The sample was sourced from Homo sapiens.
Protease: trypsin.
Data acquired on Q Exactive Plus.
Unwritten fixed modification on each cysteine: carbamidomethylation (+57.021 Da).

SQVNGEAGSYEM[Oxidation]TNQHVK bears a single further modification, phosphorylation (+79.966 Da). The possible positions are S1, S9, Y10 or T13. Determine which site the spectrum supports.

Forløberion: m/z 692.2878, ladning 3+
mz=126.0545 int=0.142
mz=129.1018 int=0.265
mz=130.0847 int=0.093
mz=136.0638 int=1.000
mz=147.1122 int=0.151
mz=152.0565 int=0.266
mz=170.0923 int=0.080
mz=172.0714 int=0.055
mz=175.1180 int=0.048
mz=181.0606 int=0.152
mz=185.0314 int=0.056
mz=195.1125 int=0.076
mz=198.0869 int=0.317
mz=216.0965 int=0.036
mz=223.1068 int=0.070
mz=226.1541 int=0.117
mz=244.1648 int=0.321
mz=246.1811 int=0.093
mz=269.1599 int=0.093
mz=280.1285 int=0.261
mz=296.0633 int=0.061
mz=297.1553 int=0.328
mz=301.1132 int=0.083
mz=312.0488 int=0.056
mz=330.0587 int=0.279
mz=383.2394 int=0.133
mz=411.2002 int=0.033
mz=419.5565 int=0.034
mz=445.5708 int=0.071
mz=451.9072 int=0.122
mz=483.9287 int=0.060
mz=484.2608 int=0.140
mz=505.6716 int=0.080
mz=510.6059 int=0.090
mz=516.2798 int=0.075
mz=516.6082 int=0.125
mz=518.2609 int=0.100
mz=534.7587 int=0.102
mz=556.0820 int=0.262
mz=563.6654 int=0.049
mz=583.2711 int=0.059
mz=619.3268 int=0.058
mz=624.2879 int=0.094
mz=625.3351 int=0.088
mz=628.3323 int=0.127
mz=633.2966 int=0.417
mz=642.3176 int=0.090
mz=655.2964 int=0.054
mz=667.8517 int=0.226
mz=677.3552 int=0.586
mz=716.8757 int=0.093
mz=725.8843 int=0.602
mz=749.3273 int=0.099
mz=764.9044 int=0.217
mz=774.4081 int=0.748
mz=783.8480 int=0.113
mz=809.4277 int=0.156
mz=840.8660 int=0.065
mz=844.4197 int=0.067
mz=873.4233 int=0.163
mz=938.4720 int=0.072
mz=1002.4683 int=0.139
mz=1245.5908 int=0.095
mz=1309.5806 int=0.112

The site that agrees with y14²⁺ at 783.8480, y15²⁺ at 840.8660 and y11 at 1309.5806 is S1 and not S9. Ion evidence (y14²⁺ at 783.8480, y15²⁺ at 840.8660 and y11 at 1309.5806) fits S1, not Y10. Ion(s) y14²⁺ at 783.8480, y7 at 873.4233 and y8 at 1002.4683: match for S1, no match for T13. Result: site S1, S[Phospho]QVNGEAGSYEM[Oxidation]TNQHVK.

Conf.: very strong
Marked peaks: y1-H2O (129.10), y1-NH3 (130.08), y1 (147.11), b2-H3PO4 (198.09), y2 (246.18), b2 (296.06), b3-H3PO4 (297.16), y3 (383.24), b4-H3PO4 (411.20), y9²⁺ (583.27), y5 (625.34), y11²⁺ (655.30), y14²⁺ (783.85), y7-CH4SO (809.43), y15²⁺ (840.87), y7 (873.42), y8-CH4SO (938.47), y8 (1002.47), y11-CH4SO (1245.59), y11 (1309.58)